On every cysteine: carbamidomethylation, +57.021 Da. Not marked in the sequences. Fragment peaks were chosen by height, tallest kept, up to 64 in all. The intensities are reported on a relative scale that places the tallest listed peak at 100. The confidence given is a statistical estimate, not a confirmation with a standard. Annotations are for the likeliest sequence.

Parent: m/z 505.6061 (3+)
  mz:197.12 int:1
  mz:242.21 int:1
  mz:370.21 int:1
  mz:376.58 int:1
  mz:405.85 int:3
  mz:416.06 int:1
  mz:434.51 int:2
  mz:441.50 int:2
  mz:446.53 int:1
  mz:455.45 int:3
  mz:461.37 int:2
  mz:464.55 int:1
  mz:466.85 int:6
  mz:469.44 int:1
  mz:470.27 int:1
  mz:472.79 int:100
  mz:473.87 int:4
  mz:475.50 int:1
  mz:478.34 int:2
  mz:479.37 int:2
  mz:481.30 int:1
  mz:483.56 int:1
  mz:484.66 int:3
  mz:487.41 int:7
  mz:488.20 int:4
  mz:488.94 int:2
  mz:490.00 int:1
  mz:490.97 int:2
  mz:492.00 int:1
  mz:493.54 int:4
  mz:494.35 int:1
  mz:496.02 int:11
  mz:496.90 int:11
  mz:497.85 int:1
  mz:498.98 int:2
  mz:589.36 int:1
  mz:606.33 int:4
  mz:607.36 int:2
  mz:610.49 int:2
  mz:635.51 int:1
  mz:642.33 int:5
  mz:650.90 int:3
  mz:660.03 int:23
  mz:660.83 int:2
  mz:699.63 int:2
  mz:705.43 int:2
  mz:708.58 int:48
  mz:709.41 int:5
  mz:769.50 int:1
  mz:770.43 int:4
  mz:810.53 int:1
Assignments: 478.34 is y4, 606.33 is y5 +Q, 660.03 is y11^2, 708.58 is y12^2 +P, 472.79 is y12^3, 405.85 is b7^2, 455.45 is b8^2 +V, 650.90 is y11-H2O^2, 607.36 is y5+i
Leading candidate: VPVKEQEVQTTEK
Probability correct: 0.99
Modified residues: none
Formula: C65H111N17O24
Calculated mass: 1513.7988 Da
Error: -1.5 ppm
Backbone bonds with an ion: 5 of 12
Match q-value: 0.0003
Protein: Adenylyl cyclase-associated protein (CGI_10022483, K1QI97)
Taxon: Magallana gigas
Order not fixed by the main ion series: V3-E7, T10-K13

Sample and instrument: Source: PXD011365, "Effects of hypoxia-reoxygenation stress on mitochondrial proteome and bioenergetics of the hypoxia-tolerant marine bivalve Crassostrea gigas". This sample is of Magallana gigas origin. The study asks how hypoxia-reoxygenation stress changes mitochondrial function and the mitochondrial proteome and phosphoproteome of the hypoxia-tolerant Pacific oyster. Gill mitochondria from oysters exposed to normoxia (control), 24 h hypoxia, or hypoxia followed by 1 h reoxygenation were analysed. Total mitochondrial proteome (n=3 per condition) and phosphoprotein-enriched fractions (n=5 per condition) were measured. Sample details: material: gill mitochondria; extract: phosphoprotein-enriched mitochondrial proteins. For digestion, trypsin was used. Fragment tolerance: 0.5 m/z.